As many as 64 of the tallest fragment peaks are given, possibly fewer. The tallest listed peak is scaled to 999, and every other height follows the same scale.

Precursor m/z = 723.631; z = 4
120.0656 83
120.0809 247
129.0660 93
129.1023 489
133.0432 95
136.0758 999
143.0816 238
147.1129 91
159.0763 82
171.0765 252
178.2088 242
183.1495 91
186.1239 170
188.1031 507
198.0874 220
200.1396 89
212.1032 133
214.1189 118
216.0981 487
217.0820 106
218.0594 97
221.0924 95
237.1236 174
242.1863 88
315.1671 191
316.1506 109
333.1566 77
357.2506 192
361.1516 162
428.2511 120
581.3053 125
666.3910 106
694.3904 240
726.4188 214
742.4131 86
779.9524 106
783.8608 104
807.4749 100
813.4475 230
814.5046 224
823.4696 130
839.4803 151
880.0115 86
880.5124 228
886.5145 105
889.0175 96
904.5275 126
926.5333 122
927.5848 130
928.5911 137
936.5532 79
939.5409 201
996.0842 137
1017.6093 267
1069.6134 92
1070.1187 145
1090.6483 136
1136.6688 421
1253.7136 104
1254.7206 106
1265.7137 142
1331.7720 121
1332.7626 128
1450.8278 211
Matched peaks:
- y1 +T, 120.0656
- y6, 726.4188
- y7 +S, 813.4475
- y8 +I, 926.5333
- y10 +PI, 1136.6688
- y11 +E, 1265.7137
- y13 +GK, 1450.8278
- y15++ +NI, 839.4803
- y16++ +V, 889.0175
- y17++ +T, 939.5409
- y18++ +L, 996.0842
- y19++ +F, 1069.6134
- b2 +NT, 216.0981
- y16-H2O++, 880.0115
- b2-H2O, 198.0874
- b3-H2O, 361.1516
- a2, 188.1031
- GT internal, 159.0763
- GK internal, 186.1239
- VN internal, 214.1189
- GC[Carbamidomethyl] internal, 218.0594
- YG internal, 221.0924
- KL internal, 242.1863
- TVN internal, 315.1671
- LTVN internal, 428.2511
- imm(F), 120.0809
- imm(C(cam)), 133.0432
- imm(Y), 136.0758
- y19++ iso1, 1070.1187
Call: NTYGTGC[Carbamidomethyl]FLTVNIGKEPIISHDKLLT
Confidence in the match: very strong, 99%
Modifications: carbamidomethylation on C7; Formula: C129H207N33O40S; Share of listed intensity explained: 53%; Observed mass: 2890.495 Da; Order taken from the database: N1-T2, Y3-C7, N12-I13, G14-K15, P17-I18, H21-L25

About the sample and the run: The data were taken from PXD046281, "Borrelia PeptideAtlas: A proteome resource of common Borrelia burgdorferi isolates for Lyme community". Species: Borreliella burgdorferi. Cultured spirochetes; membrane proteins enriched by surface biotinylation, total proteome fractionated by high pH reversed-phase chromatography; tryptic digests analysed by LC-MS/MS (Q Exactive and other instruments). Experimental condition: run type: fraction series; strain: B31-5A4; extract: total proteome, high pH reversed-phase fractionation; fraction: fraction 10.